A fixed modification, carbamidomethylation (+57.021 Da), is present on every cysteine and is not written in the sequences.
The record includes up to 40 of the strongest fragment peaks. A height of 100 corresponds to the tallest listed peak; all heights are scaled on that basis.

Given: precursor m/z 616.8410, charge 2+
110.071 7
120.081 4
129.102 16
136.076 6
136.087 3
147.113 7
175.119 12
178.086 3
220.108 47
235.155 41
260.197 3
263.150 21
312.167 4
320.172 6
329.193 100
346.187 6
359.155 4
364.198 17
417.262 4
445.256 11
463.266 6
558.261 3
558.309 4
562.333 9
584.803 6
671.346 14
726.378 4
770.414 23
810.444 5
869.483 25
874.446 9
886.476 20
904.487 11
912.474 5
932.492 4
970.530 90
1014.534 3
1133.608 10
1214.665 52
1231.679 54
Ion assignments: y1 at 175.12; y3 at 329.19; y5 at 558.26; y6 at 671.35; y7 at 770.41; y8 at 869.48; y9 at 970.53; b2 at 263.15; b3 at 364.20; b4 at 463.27; b5 at 562.33; b8 at 904.49; y3-NH3 at 312.17; b3-H2O at 346.19; b4-H2O at 445.26; b8-H2O at 886.48; a2 at 235.16; imm. H at 110.07
Hits: {"[+26.0157]-VHTVVLNDPGR": "70%"}
Neutral mass: 1231.667 Da

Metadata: The sample is from Nicotiana benthamiana. Sample conditions: material: leaf nuclear fractions and isolated Cajal bodies; extract: fluorescence-activated sorted nuclei and particles, crosslink reversed; method: label-free, Orbitrap Exploris 480, top20 HCD; pooled peak list. Protease for the digest: trypsin. The peak lists were processed by MaxQuant, which moves fragments of known charge to their 1+ m/z.